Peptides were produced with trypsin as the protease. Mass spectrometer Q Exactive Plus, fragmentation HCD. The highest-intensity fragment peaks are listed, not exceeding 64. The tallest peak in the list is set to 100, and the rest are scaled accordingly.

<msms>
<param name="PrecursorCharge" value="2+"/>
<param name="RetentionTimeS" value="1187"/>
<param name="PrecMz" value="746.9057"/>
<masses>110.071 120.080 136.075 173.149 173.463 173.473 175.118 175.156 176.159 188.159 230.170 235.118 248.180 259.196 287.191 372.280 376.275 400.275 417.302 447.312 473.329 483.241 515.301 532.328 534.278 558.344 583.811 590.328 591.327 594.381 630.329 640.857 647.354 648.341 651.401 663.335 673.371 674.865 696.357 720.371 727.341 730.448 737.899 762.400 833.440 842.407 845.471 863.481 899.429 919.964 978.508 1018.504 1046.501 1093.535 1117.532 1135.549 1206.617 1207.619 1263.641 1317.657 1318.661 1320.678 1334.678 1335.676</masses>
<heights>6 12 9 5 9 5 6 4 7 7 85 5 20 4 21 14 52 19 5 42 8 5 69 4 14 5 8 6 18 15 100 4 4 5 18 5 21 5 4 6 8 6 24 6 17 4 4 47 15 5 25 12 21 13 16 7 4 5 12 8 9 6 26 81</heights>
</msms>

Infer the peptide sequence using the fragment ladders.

The neutral mass of the precursor (m/z 746.9057, 2+) is 1491.797 Da.

y fragments, read from the C-terminus, starting with one water and one proton (19.018):
y1 376.275: +357.257 = K(+229.16)
y2 447.312: +71.037 = A
y3 594.381: +147.069 = F
y4 651.401: +57.020 = G
y6 863.481: +212.080 = maybe D + P; order not shown
y7 978.508: +115.027 = D
y8 1093.535: +115.027 = D
y9 1206.617: +113.082 = L/I
From the last y ion to the intact peptide (MH+): 286.19 = G with the terminal +229.16

Stepping through the b ions from the N-terminus, beginning from a proton (1.007):
b1 287.191: +286.184 = G with the terminal +229.16
b2 400.275: +113.084 = L/I
b3 515.301: +115.026 = D
b4 630.329: +115.028 = D
b6 842.407: +212.078 = maybe D + P; order not shown
b7 899.429: +57.022 = G
b8 1046.501: +147.072 = F
b9 1117.532: +71.031 = A
Final b -> MH+ less water: 357.26 = K(+229.16)

What the steps support is [+229.1629]-GLDD[212.078]GFAK[+229.1629]; they leave the rest open. L is written for L/I.

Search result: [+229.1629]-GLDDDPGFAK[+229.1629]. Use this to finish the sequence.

212.078: DP, 212.080 by calculation
Calculated mass 1491.798 Da; observed 1491.797 Da.

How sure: 0.90
Competing matches: [+229.1629]-GLDDPDGFAK[+229.1629] (confidence 0.05)
Peak identities for the leading candidate: 630.329 = b4; 230.170 = intact tag; 515.301 = b3; 376.275 = y1; 863.481 = y6; 447.312 = y2; 978.508 = y7; 737.899 = prec-H2O²⁺; 287.191 = b1; 1046.501 = b8; 400.275 = b2; 651.401 = y4; 1117.532 = b9; 899.429 = b7; 594.381 = y3; 372.280 = a2; 1093.535 = y8; 120.080 = F immonium; 1018.504 = a8; 727.341 = b5-H2O; 1207.619 = y9 13C; 845.471 = y6-H2O; 842.407 = b6; 1206.617 = y9; 259.196 = a1